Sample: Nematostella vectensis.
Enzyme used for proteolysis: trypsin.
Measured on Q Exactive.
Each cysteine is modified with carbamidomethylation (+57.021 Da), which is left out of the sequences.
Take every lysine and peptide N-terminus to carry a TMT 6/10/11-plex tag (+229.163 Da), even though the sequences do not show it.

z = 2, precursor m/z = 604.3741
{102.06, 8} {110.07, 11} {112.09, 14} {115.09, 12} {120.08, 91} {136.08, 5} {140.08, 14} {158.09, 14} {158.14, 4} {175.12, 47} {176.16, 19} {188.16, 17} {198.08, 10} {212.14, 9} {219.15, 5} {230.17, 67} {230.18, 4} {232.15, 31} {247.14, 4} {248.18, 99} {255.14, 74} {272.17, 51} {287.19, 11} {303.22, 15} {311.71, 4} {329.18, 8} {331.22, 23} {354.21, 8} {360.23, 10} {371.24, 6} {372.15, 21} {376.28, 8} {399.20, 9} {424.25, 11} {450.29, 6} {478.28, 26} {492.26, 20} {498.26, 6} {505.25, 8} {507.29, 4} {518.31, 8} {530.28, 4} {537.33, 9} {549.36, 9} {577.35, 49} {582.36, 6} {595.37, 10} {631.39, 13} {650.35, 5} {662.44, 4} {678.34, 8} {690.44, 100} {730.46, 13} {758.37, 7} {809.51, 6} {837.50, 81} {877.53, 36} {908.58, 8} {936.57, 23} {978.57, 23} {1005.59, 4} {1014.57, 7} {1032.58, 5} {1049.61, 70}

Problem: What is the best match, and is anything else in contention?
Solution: TFVLFVPR
Confidence in the match: 99%

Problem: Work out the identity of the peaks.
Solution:
m/z 112.09: immonium R-NH3
m/z 120.08: immonium F
m/z 158.09: y1-NH3
m/z 175.12: y1
m/z 219.15: internal-FV-CO
m/z 230.17: cleaved tag
m/z 247.14: internal-FV
m/z 255.14: y2-NH3
m/z 272.17: y2
m/z 303.22: a1
m/z 331.22: b1
m/z 354.21: y3-NH3
m/z 360.23: internal-FVL
m/z 371.24: y3
m/z 450.29: a2
m/z 478.28: b2
m/z 507.29: internal-FVLF
m/z 518.31: y4
m/z 549.36: a3
m/z 577.35: b3
m/z 595.37: p-H2O++
m/z 631.39: y5
m/z 662.44: a4
m/z 690.44: b4
m/z 730.46: y6
m/z 809.51: a5
m/z 837.50: b5
m/z 877.53: y7
m/z 908.58: a6
m/z 936.57: b6

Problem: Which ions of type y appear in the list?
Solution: y1, y2, y3, y4, y5, y6 and y7.

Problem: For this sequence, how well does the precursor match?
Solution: Calculated m/z 604.3737 implies an error of +0.7 ppm.

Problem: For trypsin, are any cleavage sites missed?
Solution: No missed sites.